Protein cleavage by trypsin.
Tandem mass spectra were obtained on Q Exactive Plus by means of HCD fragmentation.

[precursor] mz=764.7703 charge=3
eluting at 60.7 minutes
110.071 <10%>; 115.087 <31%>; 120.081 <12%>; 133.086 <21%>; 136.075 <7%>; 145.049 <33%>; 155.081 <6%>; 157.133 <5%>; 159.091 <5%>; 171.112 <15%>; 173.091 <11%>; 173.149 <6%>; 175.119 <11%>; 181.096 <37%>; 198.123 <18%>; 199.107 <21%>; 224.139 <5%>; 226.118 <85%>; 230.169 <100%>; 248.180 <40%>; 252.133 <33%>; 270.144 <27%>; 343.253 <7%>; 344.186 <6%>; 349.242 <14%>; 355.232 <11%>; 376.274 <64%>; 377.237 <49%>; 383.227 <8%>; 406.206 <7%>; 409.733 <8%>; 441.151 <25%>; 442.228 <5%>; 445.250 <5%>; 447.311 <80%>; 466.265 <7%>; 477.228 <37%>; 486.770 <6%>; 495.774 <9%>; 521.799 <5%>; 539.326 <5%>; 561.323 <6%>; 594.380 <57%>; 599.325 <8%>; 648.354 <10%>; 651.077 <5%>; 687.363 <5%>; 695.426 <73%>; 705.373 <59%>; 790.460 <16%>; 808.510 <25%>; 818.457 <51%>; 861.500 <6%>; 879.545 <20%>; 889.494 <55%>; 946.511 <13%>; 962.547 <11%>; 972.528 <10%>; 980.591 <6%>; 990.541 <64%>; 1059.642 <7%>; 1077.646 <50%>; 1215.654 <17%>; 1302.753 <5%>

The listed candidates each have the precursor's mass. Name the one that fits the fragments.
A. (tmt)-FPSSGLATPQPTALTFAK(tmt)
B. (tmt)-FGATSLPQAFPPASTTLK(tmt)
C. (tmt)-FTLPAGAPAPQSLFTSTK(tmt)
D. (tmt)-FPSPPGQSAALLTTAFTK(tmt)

(tmt)-FPSSGLATPQPTALTFAK(tmt), option A.

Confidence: firm, 99%
Ion assignments: [(376.274, "y1"), (447.311, "y2"), (594.380, "y3"), (695.426, "y4"), (808.510, "y5"), (879.545, "y6"), (980.591, "y7"), (1077.646, "y8"), (539.326, "y8++"), (1302.753, "y10"), (377.237, "b1"), (561.323, "b3"), (648.354, "b4"), (705.373, "b5"), (818.457, "b6"), (889.494, "b7"), (990.541, "b8"), (1215.654, "b10"), (1059.642, "y8-H2O"), (687.363, "b5-H2O"), (972.528, "b8-H2O"), (349.242, "a1"), (790.460, "a6"), (861.500, "a7"), (962.547, "a8"), (155.081, "AT-H2O internal"), (171.112, "GL internal"), (173.091, "AT internal"), (181.096, "TP-H2O internal"), (198.123, "PQ-CO internal"), (199.107, "TP internal"), (226.118, "PQ internal"), (252.133, "ATP-H2O internal"), (270.144, "ATP internal"), (383.227, "LATP internal"), (442.228, "PSSGL internal"), (120.081, "imm F"), (230.169, "cleaved tag")]